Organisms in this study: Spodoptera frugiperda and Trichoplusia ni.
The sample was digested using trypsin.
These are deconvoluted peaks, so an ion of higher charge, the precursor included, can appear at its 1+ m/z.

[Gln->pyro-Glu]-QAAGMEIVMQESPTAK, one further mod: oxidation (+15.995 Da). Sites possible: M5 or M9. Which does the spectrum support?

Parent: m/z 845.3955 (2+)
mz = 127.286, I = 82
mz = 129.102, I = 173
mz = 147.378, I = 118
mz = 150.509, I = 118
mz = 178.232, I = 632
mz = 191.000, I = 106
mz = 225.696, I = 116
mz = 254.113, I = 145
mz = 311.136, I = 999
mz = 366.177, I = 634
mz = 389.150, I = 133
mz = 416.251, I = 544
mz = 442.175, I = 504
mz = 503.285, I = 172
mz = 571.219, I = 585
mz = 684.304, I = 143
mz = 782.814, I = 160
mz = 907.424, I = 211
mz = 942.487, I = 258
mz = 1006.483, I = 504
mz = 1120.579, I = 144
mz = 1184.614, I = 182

The modification resides on M9; written in full, [Gln->pyro-Glu]-QAAGMEIVM[Oxidation]QESPTAK. Ion(s) b5 at 442.175, b6 at 571.219 and y9 at 1006.483: match for M9, no match for M5.

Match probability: 99%
Identified fragments: y1-H2O at 129.102 | b3 at 254.113 | b4 at 311.136 | internal AGME at 389.150 | y4 at 416.251 | b5 at 442.175 | y5 at 503.285 | b6 at 571.219 | b7 at 684.304 | y8 at 907.424 | y9-CH4SO at 942.487 | y9 at 1006.483 | y11-CH4SO at 1184.614